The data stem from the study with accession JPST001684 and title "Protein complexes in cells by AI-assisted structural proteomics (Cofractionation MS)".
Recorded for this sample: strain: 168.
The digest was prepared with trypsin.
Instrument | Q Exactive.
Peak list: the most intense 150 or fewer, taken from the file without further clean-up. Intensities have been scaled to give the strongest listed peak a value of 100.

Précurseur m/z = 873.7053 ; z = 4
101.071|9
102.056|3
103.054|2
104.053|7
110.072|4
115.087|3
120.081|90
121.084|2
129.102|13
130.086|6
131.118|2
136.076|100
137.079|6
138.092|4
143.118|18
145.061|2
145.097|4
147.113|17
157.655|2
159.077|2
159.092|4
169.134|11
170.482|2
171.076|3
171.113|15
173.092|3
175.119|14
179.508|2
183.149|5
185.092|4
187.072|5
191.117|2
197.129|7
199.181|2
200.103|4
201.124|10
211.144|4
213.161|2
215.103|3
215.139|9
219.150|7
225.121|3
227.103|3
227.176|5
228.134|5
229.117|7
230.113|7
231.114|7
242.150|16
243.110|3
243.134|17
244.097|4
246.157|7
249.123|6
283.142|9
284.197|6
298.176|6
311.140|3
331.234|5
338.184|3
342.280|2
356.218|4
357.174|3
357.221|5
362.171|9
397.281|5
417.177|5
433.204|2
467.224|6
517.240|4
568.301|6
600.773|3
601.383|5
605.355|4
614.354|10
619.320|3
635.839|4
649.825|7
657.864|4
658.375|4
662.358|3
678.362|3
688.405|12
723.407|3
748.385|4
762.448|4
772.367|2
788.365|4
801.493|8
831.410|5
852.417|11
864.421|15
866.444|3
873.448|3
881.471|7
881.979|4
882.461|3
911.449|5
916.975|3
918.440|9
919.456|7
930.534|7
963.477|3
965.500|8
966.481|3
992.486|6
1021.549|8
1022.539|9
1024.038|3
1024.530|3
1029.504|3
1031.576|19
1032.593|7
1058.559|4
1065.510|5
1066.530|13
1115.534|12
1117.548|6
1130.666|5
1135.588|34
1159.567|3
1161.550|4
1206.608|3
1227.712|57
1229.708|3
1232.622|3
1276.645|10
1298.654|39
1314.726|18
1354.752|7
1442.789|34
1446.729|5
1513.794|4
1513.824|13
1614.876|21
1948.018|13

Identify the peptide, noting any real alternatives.
AVLLIHDMQNYFVDAFTAGASPVTELSANIRK
ID confidence: very high

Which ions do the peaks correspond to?
147.11 -> y1, 601.38 -> y5, 688.41 -> y6, 801.49 -> y7, 930.53 -> y8, 1031.58 -> y9, 1130.67 -> y10, 1227.71 -> y11, 614.35 -> y11++, 1314.73 -> y12, 657.86 -> y12++, 1442.79 -> y14, 1513.82 -> y15, 1614.88 -> y16, 881.47 -> y17++, 1948.02 -> y19, 1024.04 -> y20++, 171.11 -> b2, 284.20 -> b3, 397.28 -> b4, 762.45 -> b7, 1021.55 -> b9, 1135.59 -> b10, 568.30 -> b10++, 1298.65 -> b11, 649.83 -> b11++, 129.10 -> y1-H2O, 130.09 -> y1-NH3, 605.36 -> y11-H2O++, 965.50 -> y19-H2O++, 143.12 -> a2, 145.10 -> int(TA-CO), 159.08 -> int(AS), 169.13 -> int(PV-CO), 173.09 -> int(TA), 185.09 -> int(SP), 187.07 -> int(DA), 197.13 -> int(PV), 199.18 -> int(LL-CO), 200.10 -> int(AGA), 201.12 -> int(VT), 213.16 -> int(VL), 215.10 -> int(VD), 215.14 -> int(EL-CO), 225.12 -> int(EL-H2O), 227.18 -> int(LL), 228.13 -> int(NI), 230.11 -> int(TAG), 231.11 -> int(FT-H2O), 243.11 -> int(QN), 243.13 -> int(EL), 249.12 -> int(FT), 283.14 -> int(YF-CO), 298.18 -> int(PVT), 311.14 -> int(YF), 362.17 -> int(FVD), 433.20 -> int(FVDA), 101.07 -> Q immonium, 102.06 -> E immonium, 104.05 -> M immonium, 110.07 -> H immonium, 120.08 -> F immonium, 136.08 -> Y immonium, 121.08 -> F immonium isotope, 137.08 -> Y immonium isotope, 881.98 -> y17++ isotope

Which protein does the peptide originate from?
Isochorismatase (dhbB, P45743), residues 31 to 62.

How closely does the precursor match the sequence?
m/z calculated: 873.7052. Resulting error: +0.1 ppm.

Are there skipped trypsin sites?
The number of missed sites is 1: after R31.

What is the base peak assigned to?
m/z 136.076 corresponds to Y immonium, i.e. the immonium ion of tyrosine.